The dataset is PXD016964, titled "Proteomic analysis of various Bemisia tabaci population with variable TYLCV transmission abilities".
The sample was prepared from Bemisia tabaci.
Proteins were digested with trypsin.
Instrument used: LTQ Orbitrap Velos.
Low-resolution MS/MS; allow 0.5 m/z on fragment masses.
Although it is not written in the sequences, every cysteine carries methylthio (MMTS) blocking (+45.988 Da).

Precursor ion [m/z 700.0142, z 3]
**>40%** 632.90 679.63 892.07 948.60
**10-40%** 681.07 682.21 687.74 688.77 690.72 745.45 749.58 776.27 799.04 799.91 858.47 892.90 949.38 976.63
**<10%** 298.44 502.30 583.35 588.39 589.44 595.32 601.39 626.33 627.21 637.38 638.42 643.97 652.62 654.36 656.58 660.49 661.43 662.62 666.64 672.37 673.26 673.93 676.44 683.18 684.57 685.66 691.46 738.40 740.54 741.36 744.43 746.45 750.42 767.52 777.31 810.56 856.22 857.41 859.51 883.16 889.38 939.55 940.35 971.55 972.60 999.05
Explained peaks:
661.43  y(5)
776.27  y(6)
889.38  y(7)
681.07  y(11)++
749.58  y(12)++
799.04  y(13)++
892.07  y(14)++
948.60  y(15)++
999.05  y(16)++
601.39  b(5)
738.40  b(6)
858.47  b(14)++
976.63  b(16)++
740.54  y(12)-H2O++
583.35  b(5)-H2O
662.62  y(5) isotope
777.31  y(6) isotope
ID: TTIWVHPFINLDCEVHK
How sure: high
PTMs: only the fixed ones; Molecular formula: C96H144N24O25S2; Precursor error: +1.5 ppm; Share of listed intensity explained: 43%; Bond coverage: 11 of 16; Organism: Bemisia tabaci; Order not shown by the fragments: P7-N10, C13-E14, V15-H16